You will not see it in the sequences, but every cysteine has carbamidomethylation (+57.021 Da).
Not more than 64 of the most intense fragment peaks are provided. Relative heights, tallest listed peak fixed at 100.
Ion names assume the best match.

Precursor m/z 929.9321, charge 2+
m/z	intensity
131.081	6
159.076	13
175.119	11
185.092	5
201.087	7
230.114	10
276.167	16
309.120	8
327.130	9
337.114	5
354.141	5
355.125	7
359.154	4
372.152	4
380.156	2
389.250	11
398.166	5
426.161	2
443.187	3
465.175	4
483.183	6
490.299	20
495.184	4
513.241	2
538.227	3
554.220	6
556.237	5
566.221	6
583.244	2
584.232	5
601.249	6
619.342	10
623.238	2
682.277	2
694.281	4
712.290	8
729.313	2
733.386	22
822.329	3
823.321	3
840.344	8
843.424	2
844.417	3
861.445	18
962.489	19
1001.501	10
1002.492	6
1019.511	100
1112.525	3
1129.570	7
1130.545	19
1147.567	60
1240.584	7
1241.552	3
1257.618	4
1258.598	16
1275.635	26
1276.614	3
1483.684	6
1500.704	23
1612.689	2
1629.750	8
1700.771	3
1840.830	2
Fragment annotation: {"131.081": "a2", "159.076": "b2", "175.119": "y1", "201.087": "internal AE", "230.114": "b3", "276.167": "y2", "354.141": "internal D(-18.01)GAQ", "355.125": "internal AED(-18.01)G", "359.154": "b4", "372.152": "internal QNE", "389.250": "y3", "490.299": "y4", "495.184": "b6-18", "556.237": "a7", "566.221": "b7-18", "584.232": "b7", "619.342": "y5", "694.281": "b8-18", "712.290": "b8", "733.386": "y6", "823.321": "b9-17", "840.344": "b9", "843.424": "y7-18", "844.417": "y7-17", "861.445": "y7", "962.489": "y8", "1001.501": "y9-18", "1002.492": "y9-17", "1019.511": "y9", "1129.570": "y10-18", "1130.545": "y10-17", "1147.567": "y10", "1257.618": "y11-18", "1258.598": "y11-17", "1275.635": "y11", "1483.684": "y14-17", "1500.704": "y14", "1629.750": "y15", "1700.771": "y16"}
Rank 1: SAAED(-18.01)GAQQGTQNETLTR (confidence 85%)
Modifications: dehydration on D5
Theoretical neutral mass: 1857.8453 Da
Mass error: +2.3 ppm
Bonds covered: 14 of 17
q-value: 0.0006
Protein match: Tropomyosin (SMACR_07536, A0A8S9A0W7)
Neutral mass: 1857.850 Da
Stretches of unproven order: S1-A2, D5-A7

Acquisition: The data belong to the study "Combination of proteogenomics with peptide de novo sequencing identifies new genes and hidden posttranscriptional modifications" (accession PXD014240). This sample is of Sordaria macrospora origin. Conditions of this sample: strain: R19027 (wild type); genotype: wild type; genome: PRJNA391581; material: mycelium; time: 7 days; medium: BMM liquid medium; method: trypsin digestion, pH 8. For digestion, trypsin was used.